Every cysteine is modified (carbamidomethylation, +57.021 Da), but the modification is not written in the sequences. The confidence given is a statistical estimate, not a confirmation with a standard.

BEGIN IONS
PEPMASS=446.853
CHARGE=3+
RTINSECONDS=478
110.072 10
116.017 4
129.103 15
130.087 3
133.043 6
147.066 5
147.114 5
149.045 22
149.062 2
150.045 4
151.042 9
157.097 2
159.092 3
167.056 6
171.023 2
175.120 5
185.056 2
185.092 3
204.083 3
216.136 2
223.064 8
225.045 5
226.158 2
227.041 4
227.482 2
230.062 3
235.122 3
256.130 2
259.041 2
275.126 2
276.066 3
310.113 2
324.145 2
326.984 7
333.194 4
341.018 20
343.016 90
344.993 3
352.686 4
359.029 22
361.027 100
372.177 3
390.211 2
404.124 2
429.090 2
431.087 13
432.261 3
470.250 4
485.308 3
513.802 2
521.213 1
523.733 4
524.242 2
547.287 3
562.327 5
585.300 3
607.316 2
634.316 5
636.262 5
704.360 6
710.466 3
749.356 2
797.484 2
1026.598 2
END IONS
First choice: CDQCAPHHWK
Assignment confidence: 90%
Other candidates: none
PTMs: only the fixed ones | Formula: C56H79N19O16S2 | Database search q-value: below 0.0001 | Protein match: Laminin subunit beta 3 (LAMB3, F1MMK1) | Organism: Bos taurus | Observed mass: 1337.537 Da | Residues the ladder does not order: C1-D2, C4-A5
Ions assigned:
110.072  immonium H
129.103  y1-H2O
130.087  y1-NH3
133.043  a1
147.114  y1
159.092  immonium W
276.066  b2
333.194  y2
352.686  y5(2+)
404.124  b3
470.250  y3
523.733  y8-NH3(2+)
607.316  y4
704.360  y5

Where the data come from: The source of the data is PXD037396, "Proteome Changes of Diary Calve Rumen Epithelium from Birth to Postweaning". Sample origin: Bos taurus. The sample: strain: Holstein; material: rumen epithelium. Proteins were digested with trypsin. Instrument: Q Exactive HF, HCD.